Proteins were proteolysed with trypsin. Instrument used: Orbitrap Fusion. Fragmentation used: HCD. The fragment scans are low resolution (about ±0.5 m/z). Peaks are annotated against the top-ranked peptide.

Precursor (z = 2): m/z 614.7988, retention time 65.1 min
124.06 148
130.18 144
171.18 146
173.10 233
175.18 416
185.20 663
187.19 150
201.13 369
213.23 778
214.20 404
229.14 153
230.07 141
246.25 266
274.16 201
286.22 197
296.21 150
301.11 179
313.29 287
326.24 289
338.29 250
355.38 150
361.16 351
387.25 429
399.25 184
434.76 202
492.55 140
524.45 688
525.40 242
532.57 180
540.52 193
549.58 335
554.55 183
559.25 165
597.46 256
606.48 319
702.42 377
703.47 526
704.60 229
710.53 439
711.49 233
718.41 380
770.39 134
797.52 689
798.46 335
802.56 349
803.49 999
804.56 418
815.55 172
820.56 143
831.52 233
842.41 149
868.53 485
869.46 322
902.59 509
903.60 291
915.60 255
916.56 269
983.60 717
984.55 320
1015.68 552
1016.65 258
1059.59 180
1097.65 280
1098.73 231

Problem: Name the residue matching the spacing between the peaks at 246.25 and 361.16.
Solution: The two peaks differ by 114.91; this matches aspartate (D), residue mass 115.03.

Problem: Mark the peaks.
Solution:
ion	m/z
y1 +R	175.18
y2 +V	274.16
y3 +L	387.25
y4 +H	524.45
y5 +W	710.53
y6 +S	797.52
y6^2	399.25
y7 +A	868.53
y7^2	434.76
y8 +D	983.60
y8^2	492.55
y9 +N	1097.65
y9^2	549.58
b2 +MN	246.25
b3 +D	361.16
b7	842.41
b2-17	229.14
y4 13C	525.40
y5 13C	711.49
y6 13C	798.46
y7 13C	869.46
y8 13C	984.55
y9 13C	1098.73

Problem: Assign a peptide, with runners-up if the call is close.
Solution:
#1 MNDASWHLVR 0.99

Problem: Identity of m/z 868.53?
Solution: The peak at m/z 868.53 is the ion y7, which here means the last 7 residues (ASWHLVR), charge 1+.

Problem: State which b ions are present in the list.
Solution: b2, b3 and b7.

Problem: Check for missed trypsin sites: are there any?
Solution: Missed sites: 0.